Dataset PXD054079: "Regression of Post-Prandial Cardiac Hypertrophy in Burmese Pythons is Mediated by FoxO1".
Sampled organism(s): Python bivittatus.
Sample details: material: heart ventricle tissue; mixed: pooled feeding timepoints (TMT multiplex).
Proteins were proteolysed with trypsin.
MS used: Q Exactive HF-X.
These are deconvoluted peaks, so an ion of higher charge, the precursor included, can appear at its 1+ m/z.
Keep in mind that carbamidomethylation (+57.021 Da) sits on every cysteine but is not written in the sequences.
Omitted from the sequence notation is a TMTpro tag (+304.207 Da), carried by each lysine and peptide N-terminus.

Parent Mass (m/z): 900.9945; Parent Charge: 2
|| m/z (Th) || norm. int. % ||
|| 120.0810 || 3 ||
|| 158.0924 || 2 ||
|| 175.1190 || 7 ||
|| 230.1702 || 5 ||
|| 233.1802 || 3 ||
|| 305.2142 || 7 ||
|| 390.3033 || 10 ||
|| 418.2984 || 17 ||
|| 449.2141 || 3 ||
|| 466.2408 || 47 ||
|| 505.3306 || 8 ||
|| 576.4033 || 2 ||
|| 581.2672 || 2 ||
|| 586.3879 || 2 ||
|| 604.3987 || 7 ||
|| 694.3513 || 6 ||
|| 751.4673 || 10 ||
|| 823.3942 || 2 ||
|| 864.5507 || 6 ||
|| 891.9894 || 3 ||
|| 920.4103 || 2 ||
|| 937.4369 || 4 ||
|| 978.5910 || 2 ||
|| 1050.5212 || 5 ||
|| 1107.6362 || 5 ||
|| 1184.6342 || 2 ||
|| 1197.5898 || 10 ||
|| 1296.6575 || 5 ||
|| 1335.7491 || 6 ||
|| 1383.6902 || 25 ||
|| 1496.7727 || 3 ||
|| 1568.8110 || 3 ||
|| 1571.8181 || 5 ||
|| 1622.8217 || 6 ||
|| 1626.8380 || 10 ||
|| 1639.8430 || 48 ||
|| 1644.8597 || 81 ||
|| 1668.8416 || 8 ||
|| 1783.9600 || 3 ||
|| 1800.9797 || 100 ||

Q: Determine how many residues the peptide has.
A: A total of 13 residues.

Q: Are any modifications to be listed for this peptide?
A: None.

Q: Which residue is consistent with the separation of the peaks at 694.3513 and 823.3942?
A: A gap of 129.0429 fits glutamate (E), residue mass 129.0426.

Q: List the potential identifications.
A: ISVFINELDSGFR
Assignment confidence: 0.99

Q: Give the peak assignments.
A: immonium F (120.0810) | y1-NH3 (158.0924) | y1 (175.1190) | tag ion (305.2142) | a1 (390.3033) | b1 (418.2984) | y4-NH3 (449.2141) | y4 (466.2408) | b2 (505.3306) | a3 (576.4033) | y5 (581.2672) | b3-H2O (586.3879) | b3 (604.3987) | y6 (694.3513) | b4 (751.4673) | y7 (823.3942) | b5 (864.5507) | precursor-H2O 2+ (891.9894) | y8-NH3 (920.4103) | y8 (937.4369) | b6 (978.5910) | y9 (1050.5212) | b7 (1107.6362) | y10 (1197.5898) | y11 (1296.6575) | b9 (1335.7491) | y12 (1383.6902) | precursor (1800.9797)